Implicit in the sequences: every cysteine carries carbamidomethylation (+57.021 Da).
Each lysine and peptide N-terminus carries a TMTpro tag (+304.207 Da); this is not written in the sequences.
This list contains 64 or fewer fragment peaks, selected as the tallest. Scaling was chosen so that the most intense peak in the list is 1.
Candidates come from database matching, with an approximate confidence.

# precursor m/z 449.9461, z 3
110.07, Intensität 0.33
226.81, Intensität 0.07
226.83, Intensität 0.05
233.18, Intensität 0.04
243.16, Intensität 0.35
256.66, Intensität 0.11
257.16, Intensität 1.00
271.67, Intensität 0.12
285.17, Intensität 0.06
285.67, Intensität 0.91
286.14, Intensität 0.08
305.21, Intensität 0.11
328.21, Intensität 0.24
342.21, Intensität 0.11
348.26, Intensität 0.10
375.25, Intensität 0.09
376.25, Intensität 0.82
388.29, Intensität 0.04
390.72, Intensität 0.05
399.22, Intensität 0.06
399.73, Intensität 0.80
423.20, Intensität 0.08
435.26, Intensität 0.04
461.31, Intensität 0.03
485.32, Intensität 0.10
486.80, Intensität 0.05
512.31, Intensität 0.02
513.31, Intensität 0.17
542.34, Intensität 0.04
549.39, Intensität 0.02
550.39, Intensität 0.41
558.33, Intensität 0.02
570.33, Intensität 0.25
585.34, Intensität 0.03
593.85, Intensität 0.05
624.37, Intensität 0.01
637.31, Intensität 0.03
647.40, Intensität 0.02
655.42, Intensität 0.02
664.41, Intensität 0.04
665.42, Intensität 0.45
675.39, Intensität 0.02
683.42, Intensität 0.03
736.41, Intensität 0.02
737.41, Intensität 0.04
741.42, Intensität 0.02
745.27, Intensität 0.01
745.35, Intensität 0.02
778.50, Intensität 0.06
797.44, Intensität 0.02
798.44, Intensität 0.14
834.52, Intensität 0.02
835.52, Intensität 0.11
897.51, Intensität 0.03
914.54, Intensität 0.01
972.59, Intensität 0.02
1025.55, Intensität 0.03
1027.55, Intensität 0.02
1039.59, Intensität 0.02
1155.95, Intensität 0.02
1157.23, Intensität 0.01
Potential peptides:
1. AHGLDVK | very strong
PTMs: only the fixed ones; Chemical formula: C48[13C]14H104N12[15N]4O16; Share of listed intensity explained: 78%; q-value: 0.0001; Organism: Bdellovibrio bacteriovorus; Neutral mass: 1346.816 Da; Order taken from the database: none
Identified fragments: y2 550.39, y3 665.42, y4 778.50, y5 835.52, y6 972.59, y6²⁺ 486.80, b1 376.25, b2 513.31, b2²⁺ 257.16, b3 570.33, b3²⁺ 285.67, b4 683.42, b4²⁺ 342.21, b5 798.44, b5²⁺ 399.73, b6 897.51, y3-H2O 647.40, b5-H2O²⁺ 390.72, a1 348.26, a2 485.32, a3 542.34, a4 655.42, int. GLD 286.14, int. HGLD 423.20, immonium H 110.07, whole tag 305.21

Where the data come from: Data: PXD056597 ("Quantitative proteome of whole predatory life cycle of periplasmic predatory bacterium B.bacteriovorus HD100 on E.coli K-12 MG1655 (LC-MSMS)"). This one is from Bdellovibrio bacteriovorus HD100. The sample: strain: HD100 and K-12 MG1655; material: cell pellet; genotype: wild type; medium: Ca/HEPES buffer. The enzyme used for digestion was trypsin. MS used: Orbitrap Fusion Lumos.